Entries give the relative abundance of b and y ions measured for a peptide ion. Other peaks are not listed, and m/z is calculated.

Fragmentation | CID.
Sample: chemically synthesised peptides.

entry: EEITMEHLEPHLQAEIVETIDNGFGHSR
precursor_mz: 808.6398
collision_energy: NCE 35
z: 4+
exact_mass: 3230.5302
peak_mz: [707.355, 1002.475, 1112.493, 954.128, 991.822, 889.391, 943.474, 787.384, 876.765, 877.087, 794.377, 733.307, 774.364, 1065.015, 788.064, 950.959, 983.450, 660.321, 456.231, 781.723, 833.751, 675.005, 894.417, 920.445, 750.370, 1012.003, 886.932, 1060.530, 730.348, 666.321, 710.346, 722.863, 1115.538, 1103.523, 603.300, 1000.493, 829.896, 552.265, 387.686, 990.803, 945.116, 492.229, 667.331, 501.741, 616.786, 605.276, 445.199, 1019.813, 822.902, 870.366, 1229.594, 604.265, 634.308, 858.079, 372.177, 399.210, 553.600, 1172.080, 1346.604, 1331.634, 259.092, 1209.546, 591.624, 411.527, 629.318, 525.258, 487.234, 473.224, 556.750, 1232.565, 596.614, 302.154, 482.244, 262.151, 444.549, 1388.660, 1314.644, 297.135, 228.619, 1459.689, 1485.701, 1900.911, 1444.718, 368.512, 1430.688]
rel: [100, 41, 28, 23, 23, 21, 17, 16, 16, 16, 15, 14, 13, 11, 10, 10, 9, 9, 8, 8, 8, 8, 8, 7, 7, 7, 7, 7, 7, 6, 6, 6, 6, 6, 6, 5, 5, 5, 5, 4, 4, 4, 3, 3, 3, 3, 3, 3, 3, 3, 3, 3, 3, 3, 3, 2, 2, 2, 2, 2, 2, 1, 1, 1, 1, 1, 1, 1, 1, 1, 1, 1, 1, 1, 1, 1, 1, 1, 1, 1, 1, 1, 1, 1, 1]
ion: ["y19^3", "y9", "b9", "y25^3", "y26^3", "y8", "y17^2", "y14^2", "y23^3", "b23^3", "b13^2", "b6", "y7", "b18^2", "y21^3", "b16^2", "b8", "y6", "y4", "b20^3", "y22^3", "y18^3", "b15^2", "y24^3", "y20^3", "y18^2", "y16^2", "y19^2", "b12^2", "y12^2", "b18^3", "y13^2", "b19^2", "y10", "y5", "b17^2", "b14^2", "y10^2", "y7^2", "b26^3", "b25^3", "b8^2", "b17^3", "y9^2", "y11^2", "b10^2", "y8^2", "b27^3", "y15^2", "b7", "b21^2", "b5", "b16^3", "b22^3", "b3", "y3", "b14^3", "b20^2", "b11", "y12", "b2", "b10", "y16^3", "y11^3", "y17^3", "y14^3", "b12^3", "b4", "b9^2", "y11", "b15^3", "y5^2", "y13^3", "y2", "y12^3", "b24^2", "y23^2", "y8^3", "y4^2", "b12", "b26^2", "b16", "y13", "y10^3", "y25^2"]

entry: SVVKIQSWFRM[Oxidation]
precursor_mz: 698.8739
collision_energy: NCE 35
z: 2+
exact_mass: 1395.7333
peak_mz: [616.351, 605.824, 655.302, 655.358, 655.414, 983.477, 870.393, 556.289, 527.355, 742.334, 742.446, 1231.695, 469.223, 1111.572, 538.300, 414.271, 322.154, 286.176, 928.525, 492.242, 371.671, 371.727, 1075.594, 264.181, 328.211, 1210.640]
rel: [100, 62, 60, 60, 60, 48, 45, 38, 35, 34, 34, 28, 14, 11, 10, 8, 7, 6, 5, 4, 4, 4, 4, 3, 2, 2]
ion: ["b10^2", "y9^2", "y4", "y10^2", "b6", "y7", "y6", "y8^2", "b5", "y5", "b7", "b10", "y3", "y8", "b9^2", "b4", "y2", "b3", "b8", "y7^2", "y5^2", "b7^2", "b9", "b5^2", "b6^2", "y9"]

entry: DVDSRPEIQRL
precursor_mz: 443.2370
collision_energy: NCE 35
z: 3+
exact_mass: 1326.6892
peak_mz: [557.304, 215.103, 499.791, 416.262, 378.224, 330.130, 456.275, 456.725, 400.183, 417.162, 573.263, 755.441, 598.805, 529.346, 606.838, 132.102, 658.388, 288.203, 287.135, 265.176, 335.661, 670.315, 520.754, 799.358]
rel: [100, 8, 5, 2, 2, 1, 1, 1, 1, 1, 1, 1, 1, 1, 1, 1, 1, 1, 1, 1, 1, 1, 1, 1]
ion: ["y9^2", "b2", "y8^2", "y3", "y6^2", "b3", "y7^2", "b8^2", "b7^2", "b4", "b5", "y6", "b10^2", "y4", "y10^2", "y1", "y5", "y2", "b5^2", "y4^2", "b6^2", "b6", "b9^2", "b7"]

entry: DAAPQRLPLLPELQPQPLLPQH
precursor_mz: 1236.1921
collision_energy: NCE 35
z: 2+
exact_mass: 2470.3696
peak_mz: [1178.679, 1075.626, 1396.758, 1542.864, 929.520, 1767.975, 1107.641, 381.188, 704.409, 1301.721, 1414.805, 962.542, 1719.979, 1046.102, 1170.663, 1509.842, 1143.160, 752.405, 494.272, 1978.112, 989.560, 1057.579, 1172.679, 639.321, 1094.628, 1158.657, 1299.706, 849.458, 1639.917, 832.468, 1833.063, 707.906, 884.491, 820.462, 1622.927, 483.220, 650.356, 1989.164, 755.425, 811.967, 651.364, 1865.028, 860.493, 607.356]
rel: [100, 77, 56, 52, 37, 32, 31, 28, 23, 19, 19, 18, 16, 14, 13, 10, 10, 10, 9, 9, 7, 7, 6, 4, 4, 3, 3, 3, 2, 2, 2, 2, 2, 1, 1, 1, 1, 1, 1, 1, 1, 1, 1, 1]
ion: ["y21^2", "b10", "y12", "b14", "y8", "b16", "y19^2", "y3", "y6", "b12", "b13", "b9", "y15", "b19^2", "y10", "y13", "y20^2", "b7", "y4", "b18", "b18^2", "y9", "b11", "b6", "b20^2", "b21^2", "y11", "b8", "b15", "y7", "y16", "b13^2", "b16^2", "b15^2", "y14", "b5", "y11^2", "y17", "y13^2", "y14^2", "b12^2", "b17", "y15^2", "y5"]

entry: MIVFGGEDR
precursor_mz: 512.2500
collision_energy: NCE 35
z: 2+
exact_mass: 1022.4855
peak_mz: [779.368, 680.300, 245.132, 533.231, 344.200, 491.269, 390.188, 476.210, 548.290, 892.452, 290.146, 734.354, 419.188, 605.312, 849.381, 446.730, 175.119, 340.654]
rel: [100, 63, 41, 34, 26, 14, 9, 8, 5, 4, 3, 2, 1, 1, 1, 1, 1, 1]
ion: ["y7", "y6", "b2", "y5", "b3", "b4", "y7^2", "y4", "b5", "y8", "y2", "b7", "y3", "b6", "b8", "y8^2", "y1", "y6^2"]

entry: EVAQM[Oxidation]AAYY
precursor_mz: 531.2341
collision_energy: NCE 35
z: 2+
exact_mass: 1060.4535
peak_mz: [880.387, 717.324, 345.145, 182.081, 487.219, 416.182, 646.286, 575.249, 634.254, 428.214, 833.350, 762.313, 229.118, 300.155, 932.418]
rel: [100, 65, 63, 42, 9, 7, 6, 6, 4, 3, 2, 1, 1, 1, 1]
ion: ["b8", "b7", "y2", "y1", "y4", "y3", "b6", "b5", "y5", "b4", "y7", "y6", "b2", "b3", "y8"]

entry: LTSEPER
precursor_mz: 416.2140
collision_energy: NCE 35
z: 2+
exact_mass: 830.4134
peak_mz: [617.289, 215.139, 401.214, 431.214, 718.337, 359.672, 175.119, 309.148, 530.257, 528.266, 657.309, 304.162, 302.171]
rel: [100, 37, 33, 9, 8, 8, 5, 5, 5, 4, 3, 3, 2]
ion: ["y5", "b2", "y3", "b4", "y6", "y6^2", "y1", "y5^2", "y4", "b5", "b6", "y2", "b3"]

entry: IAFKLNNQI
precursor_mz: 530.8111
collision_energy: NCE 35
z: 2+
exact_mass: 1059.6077
peak_mz: [465.264, 876.494, 687.419, 185.128, 801.462, 729.425, 929.520, 374.203, 573.376, 947.531, 601.330, 460.292, 401.235, 474.269, 488.246, 332.197, 287.192, 260.160, 344.213, 365.216, 230.650]
rel: [100, 49, 20, 18, 16, 12, 11, 10, 9, 8, 8, 7, 7, 7, 6, 6, 5, 4, 1, 1, 1]
ion: ["b8^2", "y7", "b6", "b2", "b7", "y6", "b8", "y3", "b5", "y8", "y5", "b4", "b7^2", "y8^2", "y4", "b3", "b5^2", "y2", "b6^2", "y6^2", "b4^2"]

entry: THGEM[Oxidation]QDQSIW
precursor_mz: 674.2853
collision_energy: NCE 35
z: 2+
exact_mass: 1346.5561
peak_mz: [572.213, 572.240, 1143.474, 515.698, 1030.389, 943.357, 205.097, 815.299, 472.182, 318.181, 700.272, 533.272, 648.299, 776.357, 405.213, 923.393, 425.178, 1109.457, 623.761, 408.153, 239.114, 296.135, 1052.435]
rel: [100, 100, 96, 38, 23, 22, 19, 14, 11, 11, 8, 7, 5, 5, 4, 2, 2, 2, 2, 1, 1, 1, 1]
ion: ["b5", "b10^2", "b10", "b9^2", "b9", "b8", "y1", "b7", "b8^2", "y2", "b6", "y4", "y5", "y6", "y3", "y7", "b4", "y9", "y10^2", "b7^2", "b2", "b3", "y8"]

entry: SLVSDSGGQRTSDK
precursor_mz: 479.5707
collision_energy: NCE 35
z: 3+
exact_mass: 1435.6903
peak_mz: [618.794, 569.260, 201.123, 468.231, 450.219, 300.192, 525.744, 494.246, 424.715, 387.224, 588.286, 645.800, 646.304, 675.336, 502.251, 589.283, 606.321, 262.140, 175.090, 544.770, 147.113, 303.664, 367.693, 703.326, 831.384, 349.172, 791.401]
rel: [100, 46, 13, 6, 5, 4, 4, 2, 1, 1, 1, 1, 1, 1, 1, 1, 1, 1, 1, 1, 1, 1, 1, 1, 1, 1, 1]
ion: ["y12^2", "y11^2", "b2", "y9^2", "y4", "b3", "y10^2", "b10^2", "y8^2", "b4", "b12^2", "b13^2", "b7", "y13^2", "b5", "b6", "y5", "y2", "y3^2", "b11^2", "y1", "y5^2", "y6^2", "b8", "b9", "y3", "y7"]

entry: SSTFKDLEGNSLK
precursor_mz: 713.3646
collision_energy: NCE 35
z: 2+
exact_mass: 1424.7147
peak_mz: [875.447, 1003.542, 626.333, 518.293, 760.420, 575.809, 908.436, 647.336, 666.309, 1150.610, 502.275, 669.849, 779.393, 1279.616, 276.119, 1079.500, 347.229, 1166.532, 390.200, 551.282, 1251.658, 461.272, 483.232, 423.187, 583.770, 260.197, 640.312, 540.254, 965.457, 438.227]
rel: [100, 51, 50, 45, 44, 35, 26, 26, 24, 15, 14, 12, 12, 9, 7, 6, 6, 6, 5, 4, 4, 4, 4, 4, 4, 3, 2, 2, 2, 1]
ion: ["y8", "y9", "y11^2", "y5", "y7", "y10^2", "b8", "y6", "b6", "y10", "y9^2", "y12^2", "b7", "b12", "b3", "b10", "y3", "b11", "b7^2", "b5", "y11", "y4", "b9^2", "b4", "b11^2", "y2", "b12^2", "b10^2", "b9", "y8^2"]

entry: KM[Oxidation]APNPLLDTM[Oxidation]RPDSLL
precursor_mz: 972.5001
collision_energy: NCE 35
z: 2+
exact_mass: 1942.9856
peak_mz: [908.453, 948.482, 996.518, 806.895, 906.953, 1063.509, 1386.730, 1597.825, 834.935, 1176.593, 881.491, 799.416, 700.399, 700.855, 544.298, 768.407, 558.270, 693.869, 1668.863, 850.411, 847.434, 1400.703, 347.175, 1289.677, 1097.566, 1244.601, 1500.773, 749.381, 655.323, 1815.898, 444.228, 549.287, 447.245, 441.249, 276.138, 332.218, 532.258, 1612.782, 1699.814, 1497.755]
rel: [100, 31, 20, 20, 17, 12, 11, 9, 9, 7, 7, 6, 5, 5, 5, 4, 4, 4, 4, 3, 3, 3, 2, 1, 1, 1, 1, 1, 1, 1, 1, 1, 1, 1, 1, 1, 1, 1, 1, 1]
ion: ["y16^2", "y8", "b9", "b14^2", "b16^2", "y9", "y12", "y14", "y15^2", "y10", "b8", "y14^2", "y6", "b12^2", "y5", "b7", "b5", "y12^2", "y15", "b15^2", "y7", "b12", "b3", "y11", "b10", "b11", "y13", "b13^2", "b6", "y16", "b4", "b10^2", "y4", "b8^2", "b2", "y3", "y9^2", "b14", "b15", "b13"]

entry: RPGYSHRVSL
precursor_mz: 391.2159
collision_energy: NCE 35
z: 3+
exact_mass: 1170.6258
peak_mz: [474.246, 474.303, 427.723, 520.773, 306.185, 349.672, 349.701, 611.362, 508.270, 477.257, 311.183, 561.278, 219.134, 318.202, 254.161, 132.102, 698.337, 698.394, 459.743, 281.143, 431.233, 156.095, 918.479, 237.627, 110.071, 861.458, 1015.532]
rel: [100, 100, 84, 75, 63, 61, 61, 41, 37, 33, 31, 30, 24, 23, 19, 16, 14, 14, 14, 11, 3, 2, 1, 1, 1, 1, 1]
ion: ["b4", "y4", "b7^2", "b9^2", "y5^2", "b6^2", "y6^2", "y5", "y9^2", "b8^2", "b3", "b5", "y2", "y3", "b2", "y1", "b6", "y6", "y8^2", "b5^2", "y7^2", "b3^2", "y8", "b4^2", "Imm-H", "y7", "y9"]

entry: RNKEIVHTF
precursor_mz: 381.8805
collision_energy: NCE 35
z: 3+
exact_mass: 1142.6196
peak_mz: [439.254, 489.778, 399.246, 267.134, 264.648, 321.190, 373.198, 166.086, 503.261, 616.345, 404.193, 528.289, 308.676, 271.151, 745.388, 200.127, 437.245, 494.267, 740.441, 136.079, 252.134, 641.373]
rel: [100, 50, 39, 33, 29, 28, 23, 22, 17, 14, 11, 8, 7, 7, 5, 3, 2, 2, 2, 2, 1, 1]
ion: ["b7^2", "b8^2", "b3", "y2", "b4^2", "b5^2", "y6^2", "y1", "y4", "y5", "y3", "b4", "y5^2", "b2", "y6", "b3^2", "y7^2", "y8^2", "b6", "b2^2", "y4^2", "b5"]